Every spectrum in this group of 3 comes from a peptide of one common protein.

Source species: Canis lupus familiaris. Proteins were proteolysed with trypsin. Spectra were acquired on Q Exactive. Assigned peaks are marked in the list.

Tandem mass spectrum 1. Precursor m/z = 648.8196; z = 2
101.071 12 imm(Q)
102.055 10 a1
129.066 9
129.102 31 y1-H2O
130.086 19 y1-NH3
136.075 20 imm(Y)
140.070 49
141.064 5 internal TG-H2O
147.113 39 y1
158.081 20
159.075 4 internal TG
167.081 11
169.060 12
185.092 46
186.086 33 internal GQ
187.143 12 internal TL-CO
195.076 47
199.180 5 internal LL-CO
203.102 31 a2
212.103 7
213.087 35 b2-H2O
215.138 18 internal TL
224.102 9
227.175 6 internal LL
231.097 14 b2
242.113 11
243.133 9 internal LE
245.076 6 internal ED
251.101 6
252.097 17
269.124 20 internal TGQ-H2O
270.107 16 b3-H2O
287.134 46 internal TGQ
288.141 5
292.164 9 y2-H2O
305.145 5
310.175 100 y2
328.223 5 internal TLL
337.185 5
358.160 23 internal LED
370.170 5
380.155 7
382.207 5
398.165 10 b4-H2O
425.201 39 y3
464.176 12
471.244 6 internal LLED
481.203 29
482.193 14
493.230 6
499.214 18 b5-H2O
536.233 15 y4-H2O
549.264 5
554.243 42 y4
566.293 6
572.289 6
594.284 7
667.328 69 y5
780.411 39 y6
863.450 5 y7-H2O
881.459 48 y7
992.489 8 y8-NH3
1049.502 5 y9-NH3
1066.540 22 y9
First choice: ETGQTLLEDYK
Reliability: firm
Competing matches: none found

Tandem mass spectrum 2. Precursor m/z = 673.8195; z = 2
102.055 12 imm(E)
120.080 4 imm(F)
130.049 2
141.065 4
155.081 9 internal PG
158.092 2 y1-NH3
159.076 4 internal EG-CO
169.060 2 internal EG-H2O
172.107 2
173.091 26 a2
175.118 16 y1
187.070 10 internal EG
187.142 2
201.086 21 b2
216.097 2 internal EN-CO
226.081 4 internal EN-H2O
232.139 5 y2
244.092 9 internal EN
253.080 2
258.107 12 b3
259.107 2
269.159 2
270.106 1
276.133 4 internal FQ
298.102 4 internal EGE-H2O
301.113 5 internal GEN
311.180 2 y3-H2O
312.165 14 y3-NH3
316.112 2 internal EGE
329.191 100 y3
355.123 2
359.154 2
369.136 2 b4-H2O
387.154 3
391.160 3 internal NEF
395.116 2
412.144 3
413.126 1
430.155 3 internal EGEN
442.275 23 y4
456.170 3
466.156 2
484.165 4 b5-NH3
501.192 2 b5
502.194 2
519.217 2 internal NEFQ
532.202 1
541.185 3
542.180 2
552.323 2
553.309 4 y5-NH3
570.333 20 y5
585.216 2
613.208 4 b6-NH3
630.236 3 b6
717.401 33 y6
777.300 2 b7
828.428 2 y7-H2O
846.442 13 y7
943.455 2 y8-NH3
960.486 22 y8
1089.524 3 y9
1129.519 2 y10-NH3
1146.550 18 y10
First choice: AEGENEFQIPGR
Reliability: firm
Competing matches: none found

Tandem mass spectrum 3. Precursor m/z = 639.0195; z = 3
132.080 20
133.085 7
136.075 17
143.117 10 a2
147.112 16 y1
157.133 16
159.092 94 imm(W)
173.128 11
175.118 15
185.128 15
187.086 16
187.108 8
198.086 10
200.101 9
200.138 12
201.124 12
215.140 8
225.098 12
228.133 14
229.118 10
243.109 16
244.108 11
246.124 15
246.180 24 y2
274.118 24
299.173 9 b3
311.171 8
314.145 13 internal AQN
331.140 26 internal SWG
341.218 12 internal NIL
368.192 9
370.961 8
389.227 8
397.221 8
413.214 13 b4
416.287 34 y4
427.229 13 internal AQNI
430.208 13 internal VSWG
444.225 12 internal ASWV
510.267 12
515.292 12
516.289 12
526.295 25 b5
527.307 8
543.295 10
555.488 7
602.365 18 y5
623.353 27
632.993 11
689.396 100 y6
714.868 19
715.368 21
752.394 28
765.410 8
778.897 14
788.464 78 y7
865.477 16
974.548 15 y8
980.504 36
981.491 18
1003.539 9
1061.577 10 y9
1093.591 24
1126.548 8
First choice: VAQNILSGASWVSWGLVK
Reliability: firm
Competing matches: none found
Apparently also in the isolation window: LALDLEIATYR, charge 2, m/z 639.36; its peaks: 175.118 [y1], 185.128 [b2], 510.267 [y4], 623.353 [y5], 752.394 [y6], 865.477 [y7], 980.504 [y8], 1093.591 [y9]

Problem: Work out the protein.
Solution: Spartin (SPART, A0A8C0S5V0).

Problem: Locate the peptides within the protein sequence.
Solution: AEGENEFQIPGR (420-431), VAQNILSGASWVSWGLVK (505-522), ETGQTLLEDYK (701-711).

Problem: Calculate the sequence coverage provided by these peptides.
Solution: 5% of the sequence (41 out of 750 residues).